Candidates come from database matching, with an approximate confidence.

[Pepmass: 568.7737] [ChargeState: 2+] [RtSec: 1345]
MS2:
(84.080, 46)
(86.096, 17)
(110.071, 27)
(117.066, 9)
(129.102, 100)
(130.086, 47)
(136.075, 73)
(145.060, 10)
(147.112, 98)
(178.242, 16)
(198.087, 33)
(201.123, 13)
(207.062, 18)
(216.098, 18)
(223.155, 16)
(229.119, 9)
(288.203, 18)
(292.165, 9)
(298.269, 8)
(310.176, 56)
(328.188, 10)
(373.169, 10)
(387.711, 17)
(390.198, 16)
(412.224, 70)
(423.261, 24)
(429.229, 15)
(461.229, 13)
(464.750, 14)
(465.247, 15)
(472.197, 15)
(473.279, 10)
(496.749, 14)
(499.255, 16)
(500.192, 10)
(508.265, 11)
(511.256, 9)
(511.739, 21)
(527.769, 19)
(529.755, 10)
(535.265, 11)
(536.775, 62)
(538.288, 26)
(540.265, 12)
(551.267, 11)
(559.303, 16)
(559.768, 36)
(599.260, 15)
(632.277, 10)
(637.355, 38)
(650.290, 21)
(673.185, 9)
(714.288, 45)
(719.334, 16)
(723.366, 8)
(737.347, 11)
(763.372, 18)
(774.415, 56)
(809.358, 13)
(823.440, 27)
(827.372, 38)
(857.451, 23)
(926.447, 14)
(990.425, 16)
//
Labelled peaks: 147.11 (y1+) | 310.18 (y2+) | 423.26 (y3+) | 538.29 (y4+) | 637.36 (y5+) | 774.42 (y6+) | 387.71 (y6++) | 461.23 (y7++) | 496.75 (y8++) | 540.27 (y9++) | 145.06 (b2+) | 216.10 (b3+) | 500.19 (b5+) | 599.26 (b6+) | 714.29 (b7+) | 827.37 (b8+) | 129.10 (y1-H2O+) | 130.09 (y1-NH3+) | 292.17 (y2-H2O+) | 857.45 (y7-CH4SO+) | 429.23 (y7-CH4SO++) | 464.75 (y8-CH4SO++) | 508.27 (y9-CH4SO++) | 198.09 (b3-H2O+) | 535.27 (b6-CH4SO+) | 650.29 (b7-CH4SO+) | 763.37 (b8-CH4SO+) | 809.36 (b8-H2O+) | 117.07 (a2+) | 472.20 (a5+) | 536.78 (parent-CH4SO++) | 559.77 (parent-H2O++) | 201.12 (int(DL-CO)) | 229.12 (int(DL)) | 328.19 (int(VDL)) | 465.25 (int(HVDL)) | 84.08 (Imm-K-NH3) | 86.10 (Imm-L/I) | 110.07 (Imm-H) | 136.08 (Imm-Y)
Ranking:
1. GSAM[Oxidation]HVDLYK (99%)
Modified residues: oxidation on M4 | Monoisotopic mass: 1135.5332 Da | Precursor error: -0.3 ppm | Share of listed intensity explained: 74% | Cleavages seen: 9 of 9 | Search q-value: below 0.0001 | Residues whose order the peaks leave open: none

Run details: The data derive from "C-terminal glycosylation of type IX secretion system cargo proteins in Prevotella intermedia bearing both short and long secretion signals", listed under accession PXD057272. Biological source: Prevotella intermedia ATCC 25611 = DSM 20706. Conditions of this sample: strain: ATCC 25611; medium: brain-heart infusion and tryptic soy broth with hemin, vitamin K and cysteine; time: 24 h growth. The digest was prepared with trypsin. Spectrometer: Orbitrap Fusion Lumos.